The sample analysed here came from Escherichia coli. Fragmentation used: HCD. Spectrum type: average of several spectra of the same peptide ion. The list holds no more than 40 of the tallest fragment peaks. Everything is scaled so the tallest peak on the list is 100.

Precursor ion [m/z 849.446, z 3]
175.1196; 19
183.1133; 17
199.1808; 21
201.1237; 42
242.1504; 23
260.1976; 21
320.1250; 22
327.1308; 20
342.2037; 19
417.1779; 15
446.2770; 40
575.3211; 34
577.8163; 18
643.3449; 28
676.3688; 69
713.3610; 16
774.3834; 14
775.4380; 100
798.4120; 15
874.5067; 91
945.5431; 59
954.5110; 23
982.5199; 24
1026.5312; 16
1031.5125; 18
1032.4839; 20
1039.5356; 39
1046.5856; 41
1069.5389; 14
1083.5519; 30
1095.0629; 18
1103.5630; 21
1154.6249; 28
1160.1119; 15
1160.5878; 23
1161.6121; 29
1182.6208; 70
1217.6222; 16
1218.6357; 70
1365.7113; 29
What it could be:
* LDLQNGRIDGVFGDTAVVTEWLK (99%)
Mods: none
Backbone bonds with an ion: 12 of 22
Species: Escherichia coli
Residues whose order the peaks leave open: L1-L3, Q4-V11, L22-K23
What each peak is: 201.1237 = a2, 242.1504 = internal-LQ, 260.1976 = y2, 320.1250 = internal-FGD, 342.2037 = b3, 417.1779 = internal-TEW, 446.2770 = y3, 575.3211 = y4, 676.3688 = y5, 775.4380 = y6, 874.5067 = y7, 945.5431 = y8, 1046.5856 = y9, 1161.6121 = y10, 1218.6357 = y11, 1365.7113 = y12